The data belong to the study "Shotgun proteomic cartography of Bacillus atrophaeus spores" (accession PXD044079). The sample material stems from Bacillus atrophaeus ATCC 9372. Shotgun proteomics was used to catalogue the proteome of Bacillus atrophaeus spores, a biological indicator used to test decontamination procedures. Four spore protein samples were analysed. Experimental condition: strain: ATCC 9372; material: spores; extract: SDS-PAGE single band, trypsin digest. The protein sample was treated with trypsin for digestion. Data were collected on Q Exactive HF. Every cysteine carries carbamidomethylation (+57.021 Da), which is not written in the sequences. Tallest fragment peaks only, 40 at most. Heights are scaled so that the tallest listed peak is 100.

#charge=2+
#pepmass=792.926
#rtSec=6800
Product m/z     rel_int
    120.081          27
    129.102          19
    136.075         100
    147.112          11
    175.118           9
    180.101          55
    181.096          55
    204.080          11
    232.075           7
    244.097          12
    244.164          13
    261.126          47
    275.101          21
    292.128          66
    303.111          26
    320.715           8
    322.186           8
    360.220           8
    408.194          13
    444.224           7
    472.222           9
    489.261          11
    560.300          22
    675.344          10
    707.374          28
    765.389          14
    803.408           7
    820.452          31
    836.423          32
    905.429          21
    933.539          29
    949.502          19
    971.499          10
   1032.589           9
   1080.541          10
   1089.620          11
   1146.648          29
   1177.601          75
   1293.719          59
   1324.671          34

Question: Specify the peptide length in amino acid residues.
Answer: Residues: 14.

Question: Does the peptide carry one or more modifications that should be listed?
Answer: Negative.

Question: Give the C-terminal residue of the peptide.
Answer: Lysine, K.

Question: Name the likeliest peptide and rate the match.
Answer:
1) YQFGGVILFAENVK | high

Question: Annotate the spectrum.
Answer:
* 120.081 = imm F
* 129.102 = y1-H2O+
* 136.075 = imm Y
* 147.112 = y1+
* 275.101 = b2-NH3+
* 292.128 = b2+
* 360.220 = y3+
* 489.261 = y4+
* 560.300 = y5+
* 707.374 = y6+
* 765.389 = b7+
* 820.452 = y7+
* 933.539 = y8+
* 1032.589 = y9+
* 1089.620 = y10+
* 1146.648 = y11+
* 1293.719 = y12+
Probably co-isolated: IM[Oxidation]FPMIATVNEFR (2+, m/z 792.90): y1+ 175.118, b2+ 261.126, y2+ 322.186, b3+ 408.194, y7+ 836.423, y8+ 949.502, y9+ 1080.541, y10+ 1177.601, y11+ 1324.671